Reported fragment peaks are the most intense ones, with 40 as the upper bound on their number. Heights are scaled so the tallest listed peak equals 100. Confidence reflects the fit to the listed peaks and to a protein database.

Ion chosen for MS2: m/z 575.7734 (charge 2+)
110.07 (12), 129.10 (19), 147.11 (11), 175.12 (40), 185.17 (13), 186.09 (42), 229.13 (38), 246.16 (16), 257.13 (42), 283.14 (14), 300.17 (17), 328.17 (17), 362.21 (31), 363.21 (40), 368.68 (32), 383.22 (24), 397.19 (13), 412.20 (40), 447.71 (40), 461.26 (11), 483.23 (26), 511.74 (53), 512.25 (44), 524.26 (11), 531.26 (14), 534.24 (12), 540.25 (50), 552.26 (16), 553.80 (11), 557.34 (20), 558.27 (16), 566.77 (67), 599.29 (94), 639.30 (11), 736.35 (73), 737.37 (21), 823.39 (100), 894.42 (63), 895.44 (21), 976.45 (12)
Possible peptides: {"AGGAASHSEHAR": "99%"}
PTMs: none
Elemental formula: C45H71N19O17
Theoretical neutral mass: 1149.5275 Da
Precursor error: +4.1 ppm
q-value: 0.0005
Protein match: Carbon monoxide dehydrogenase (DEACI_1305, A0A8S0WZ83)
Peak labels:
110.07 12 immonium H
129.10 19 ?
147.11 11 ?
175.12 40 y1
185.17 13 ?
186.09 42 b3
229.13 38 y2-17
246.16 16 y2
257.13 42 b4
283.14 14 ?
300.17 17 ?
328.17 17 b5
362.21 31 ?
363.21 40 ?
368.68 32 y6^2
383.22 24 y3
397.19 13 b6-18
412.20 40 y7^2
447.71 40 y8^2
461.26 11 ?
483.23 26 y9^2
511.74 53 y10^2
512.25 44 ?
524.26 11 a7
531.26 14 ?
534.24 12 b7-18
540.25 50 y11^2
552.26 16 b7
553.80 11 ?
557.34 20 ?
558.27 16 ?
566.77 67 prec-18^2
599.29 94 y5
639.30 11 b8
736.35 73 y6
737.37 21 ?
823.39 100 y7
894.42 63 y8
895.44 21 ?
976.45 12 ?

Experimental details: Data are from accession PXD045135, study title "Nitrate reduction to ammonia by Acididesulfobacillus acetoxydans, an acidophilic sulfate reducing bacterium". Sampled organism(s): Acididesulfobacillus acetoxydans. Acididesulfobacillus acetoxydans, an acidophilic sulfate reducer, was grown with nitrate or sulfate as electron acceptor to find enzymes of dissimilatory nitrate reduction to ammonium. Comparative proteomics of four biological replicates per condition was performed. The sample: strain: DSM 29876; material: cells; medium: anoxic basal medium with glycerol and yeast extract; time: mid-exponential phase; treatment: nitrate as electron acceptor (20 mM nitrate). Proteins were cut into peptides with trypsin. Setup: Orbitrap Exploris 480, HCD.